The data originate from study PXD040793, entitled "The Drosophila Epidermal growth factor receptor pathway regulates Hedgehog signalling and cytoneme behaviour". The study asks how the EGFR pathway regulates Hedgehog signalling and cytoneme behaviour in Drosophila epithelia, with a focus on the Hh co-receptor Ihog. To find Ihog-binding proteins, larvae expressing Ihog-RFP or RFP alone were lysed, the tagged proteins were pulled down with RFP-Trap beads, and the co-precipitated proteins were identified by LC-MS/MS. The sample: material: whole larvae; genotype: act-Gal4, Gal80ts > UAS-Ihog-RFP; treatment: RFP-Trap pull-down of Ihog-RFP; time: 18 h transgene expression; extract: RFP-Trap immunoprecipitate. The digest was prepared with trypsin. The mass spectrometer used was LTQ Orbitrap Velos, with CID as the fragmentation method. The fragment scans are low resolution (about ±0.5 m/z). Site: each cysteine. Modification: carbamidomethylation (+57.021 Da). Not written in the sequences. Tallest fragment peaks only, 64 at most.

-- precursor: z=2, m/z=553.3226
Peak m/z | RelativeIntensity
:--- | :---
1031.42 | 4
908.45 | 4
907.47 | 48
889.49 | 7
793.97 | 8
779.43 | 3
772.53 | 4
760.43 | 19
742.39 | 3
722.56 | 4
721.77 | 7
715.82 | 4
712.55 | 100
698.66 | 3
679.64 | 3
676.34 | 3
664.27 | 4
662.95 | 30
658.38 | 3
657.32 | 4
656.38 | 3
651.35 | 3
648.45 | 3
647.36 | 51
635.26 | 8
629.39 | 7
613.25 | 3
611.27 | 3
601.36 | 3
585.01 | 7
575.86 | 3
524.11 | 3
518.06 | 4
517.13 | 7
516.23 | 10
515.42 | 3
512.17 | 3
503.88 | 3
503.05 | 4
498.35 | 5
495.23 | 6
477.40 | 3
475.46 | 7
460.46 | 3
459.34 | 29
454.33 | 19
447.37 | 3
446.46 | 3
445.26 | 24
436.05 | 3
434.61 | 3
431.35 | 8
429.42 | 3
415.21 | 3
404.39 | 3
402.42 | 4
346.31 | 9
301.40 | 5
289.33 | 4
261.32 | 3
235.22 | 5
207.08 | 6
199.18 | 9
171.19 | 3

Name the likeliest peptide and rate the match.
VVFLTSGLNR
Probability correct: 0.99

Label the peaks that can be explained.
  647.36 y6
  907.47 y8
  459.34 y4 or b4
  445.26 y8-H2O²⁺
  454.33 y8²⁺
  760.43 y7
  346.31 b3
  199.18 b2
  431.35 a4
  889.49 y8-H2O
  289.33 y2
  908.45 y8 isotope
  171.19 a2
  648.45 y6 isotope
  742.39 y7-H2O

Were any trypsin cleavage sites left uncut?
No site was missed.

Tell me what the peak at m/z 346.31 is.
The peak at m/z 346.31 is b3: the first 3 residues (VVF), charge 1+.

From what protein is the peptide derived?
GH26015p (Dmel\CG8888, Q7K3N4), residues 230 to 239.

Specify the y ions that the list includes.
y2, y6, y7 and y8.